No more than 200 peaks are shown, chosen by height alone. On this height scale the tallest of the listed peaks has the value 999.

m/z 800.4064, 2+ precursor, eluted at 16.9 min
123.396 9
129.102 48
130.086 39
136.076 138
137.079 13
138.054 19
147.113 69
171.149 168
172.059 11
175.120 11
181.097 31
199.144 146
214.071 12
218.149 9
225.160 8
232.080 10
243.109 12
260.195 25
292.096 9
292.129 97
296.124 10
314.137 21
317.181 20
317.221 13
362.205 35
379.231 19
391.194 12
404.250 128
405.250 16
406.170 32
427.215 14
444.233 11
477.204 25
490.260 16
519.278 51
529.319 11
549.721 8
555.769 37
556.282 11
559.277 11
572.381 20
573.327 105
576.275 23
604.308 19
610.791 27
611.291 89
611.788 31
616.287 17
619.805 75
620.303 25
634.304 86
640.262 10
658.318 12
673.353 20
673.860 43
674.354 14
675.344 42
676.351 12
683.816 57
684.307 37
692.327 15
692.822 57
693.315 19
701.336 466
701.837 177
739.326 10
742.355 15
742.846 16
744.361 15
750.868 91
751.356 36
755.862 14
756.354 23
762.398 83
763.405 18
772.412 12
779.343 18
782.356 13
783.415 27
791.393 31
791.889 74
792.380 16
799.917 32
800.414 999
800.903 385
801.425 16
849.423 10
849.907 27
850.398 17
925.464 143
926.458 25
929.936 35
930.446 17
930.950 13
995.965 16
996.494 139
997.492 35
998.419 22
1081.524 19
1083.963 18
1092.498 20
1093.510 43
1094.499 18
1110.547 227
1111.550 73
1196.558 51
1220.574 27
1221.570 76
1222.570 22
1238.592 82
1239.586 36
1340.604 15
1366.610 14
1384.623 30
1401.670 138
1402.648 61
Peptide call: VVYQNAYKDDSGLK [very high]
Modifications: none; Error: +2.6 ppm; Precursor neutral mass: 1598.798 Da
Interpreted peaks:
701.336  y12++
1110.547  y10+
701.837  y12++ isotope
171.149  a2+
199.144  b2+
925.464  y8+
996.494  y9+
1401.670  y12+
136.076  Imm-Y
404.250  y4+
292.129  internal-YQ
750.868  y13++
611.291  y11-NH3++
634.304  y6+
762.398  y7+
1238.592  y11+
1221.570  y11-NH3+
619.805  y11++
791.889  p-NH3++
1111.550  y10+ isotope
147.113  y1+
692.822  y12-NH3++
519.278  y5+
1196.558  b10+
129.102  y1-H2O+
1093.510  y10-NH3+
675.344  b6+
130.086  y1-NH3+
555.769  y10++
1239.586  y11+ isotope
362.205  b3+
997.492  y9+ isotope
406.170  internal-YQN
791.393  p-H2O++
611.788  y11-NH3++ isotope
1384.623  y12-NH3+
610.791  y11-H2O++
1220.574  y11-H2O+
260.195  y2+
620.303  y11++ isotope
1222.570  y11-NH3+ isotope
1081.524  b9+
604.308  b5+
763.405  y7+ isotope
616.287  y6-H2O+
490.260  b4+
405.250  y4+ isotope
1340.604  b12+
692.327  y12-H2O++
742.355  y13-NH3++
317.221  y3+
137.079  Imm-Y isotope
658.318  b6-NH3+
391.194  internal-VYQ
243.109  internal-QN
676.351  b6+ isotope

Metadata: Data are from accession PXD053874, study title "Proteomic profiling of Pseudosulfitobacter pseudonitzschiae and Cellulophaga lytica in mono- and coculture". Species in the dataset: Cellulophaga lytica and Pseudosulfitobacter pseudonitzschiae. Conditions of this sample: material: cells from agar colonies; medium: RMAR agar (1.2% agar). The proteins were cleaved with trypsin. Instrument = Orbitrap Exploris 480; fragmentation = HCD.